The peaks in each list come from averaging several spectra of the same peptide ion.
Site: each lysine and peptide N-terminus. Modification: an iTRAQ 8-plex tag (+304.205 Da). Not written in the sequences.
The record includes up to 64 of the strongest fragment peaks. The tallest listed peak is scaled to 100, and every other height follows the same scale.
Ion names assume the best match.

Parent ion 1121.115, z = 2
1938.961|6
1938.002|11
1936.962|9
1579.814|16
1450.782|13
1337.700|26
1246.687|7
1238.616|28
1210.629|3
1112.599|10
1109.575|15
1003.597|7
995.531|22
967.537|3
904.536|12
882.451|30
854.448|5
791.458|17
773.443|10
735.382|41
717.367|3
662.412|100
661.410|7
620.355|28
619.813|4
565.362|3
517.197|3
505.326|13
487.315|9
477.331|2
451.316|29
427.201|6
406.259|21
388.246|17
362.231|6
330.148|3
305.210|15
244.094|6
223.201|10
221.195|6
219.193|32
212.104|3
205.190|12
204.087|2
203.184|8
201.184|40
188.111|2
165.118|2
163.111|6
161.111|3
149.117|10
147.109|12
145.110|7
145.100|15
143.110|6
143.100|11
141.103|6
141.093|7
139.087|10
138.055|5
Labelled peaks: 662.412 = y3, 735.382 = b4, 882.451 = b5, 451.316 = y1, 1238.616 = b8, 620.355 = b3, 1337.700 = b9, 995.531 = b6, 406.259 = b1, 791.458 = y4, 1579.814 = b11, 305.210 = intact tag, 1109.575 = b7, 1450.782 = b10, 505.326 = b2, 904.536 = y5, 773.443 = y4-H2O, 1112.599 = parent-NH3^2+, 487.315 = b2-H2O, 1003.597 = y6, 1246.687 = y8, 244.094 = int. NE, 854.448 = a5, 565.362 = y2, 1210.629 = a8, 212.104 = int. PN, 967.537 = a6, 717.367 = b4-H2O, 477.331 = a2
Ranking:
1. TVDDFINEVIEPNK - 0.99
PTMs: only the fixed ones
Elemental formula: C86[13C]14H161N23[15N]2O32
Explained intensity: 64%
Cleavages seen: 13 of 13
Taxon: Escherichia coli

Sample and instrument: Source organism: Escherichia coli. Frag. method: HCD.